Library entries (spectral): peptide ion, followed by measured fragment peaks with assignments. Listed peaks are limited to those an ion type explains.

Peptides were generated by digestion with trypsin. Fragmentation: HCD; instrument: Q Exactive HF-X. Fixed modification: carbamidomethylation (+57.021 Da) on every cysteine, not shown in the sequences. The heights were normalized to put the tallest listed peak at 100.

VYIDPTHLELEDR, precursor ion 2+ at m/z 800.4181
136.078 63 immonium Y
171.115 15 int(PT-CO)
175.122 26 y1
181.100 11 int(PT-H2O)
199.111 20 int(PT)
235.147 83 a2
263.143 99 b2
290.150 23 y2
392.187 17 int(YID)
456.243 31 y7^2+
491.257 15 b4
506.764 9 y8^2+
532.281 13 y4
555.291 100 y9^2+
612.805 44 y10^2+
661.323 18 y5
669.347 39 y11^2+
750.880 29 y12^2+
774.410 25 y6
791.408 10 precursor-H2O^2+
911.471 19 y7
1012.522 14 y8
1109.573 95 y9
1224.602 39 y10
1337.686 20 y11
Confidence: near certain, 99%

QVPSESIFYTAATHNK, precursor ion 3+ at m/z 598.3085
120.083 51 immonium F
129.104 29 y1-H2O
136.078 65 immonium Y
147.115 14 y1
157.099 8 int(PS-CO)
185.095 11 int(PS)
200.142 100 a2
210.127 12 b2-H2O
211.111 8 b2-NH3
228.137 31 b2
261.160 13 y2
296.128 13 int(PSE-H2O)
314.139 14 int(PSE)
398.221 13 y3
401.172 19 int(PSES)
499.268 14 y4
570.307 19 y5
641.345 26 y6
661.328 10 int(PSESIF)
723.377 11 b7-H2O
742.394 34 y7
783.393 21 y14^2+
870.446 9 b8-H2O
905.460 24 y8
1052.531 31 y9
Confidence: near certain, 99%

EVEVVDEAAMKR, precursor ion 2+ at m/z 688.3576
102.057 21 a1
175.121 23 y1
201.126 78 a2
211.111 36 b2-H2O
229.121 58 b2
340.155 36 b3-H2O
358.166 66 b3
439.224 22 b4-H2O
457.235 26 b4
460.244 11 y8^2+
505.299 14 y4
509.778 14 y9^2+
565.296 17 y10-H2O^2+
574.299 31 y10^2+
576.338 22 y5
679.352 40 precursor-H2O^2+
705.381 31 y6
820.409 90 y7
919.478 100 y8
1018.549 37 y9
1147.592 38 y10
Confidence: near certain, 99%

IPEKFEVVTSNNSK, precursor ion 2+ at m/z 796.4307
129.104 76 y1-H2O
147.115 31 y1
183.152 13 a2
211.147 18 b2
340.192 14 b3
355.203 28 int(PEK)
468.287 19 b4
549.270 16 y5
626.838 22 y11^2+
739.888 100 y13^2+
749.389 27 y7
848.459 17 y8
942.549 14 b8
977.505 28 y9
1124.573 41 y10
Confidence: near certain, 99%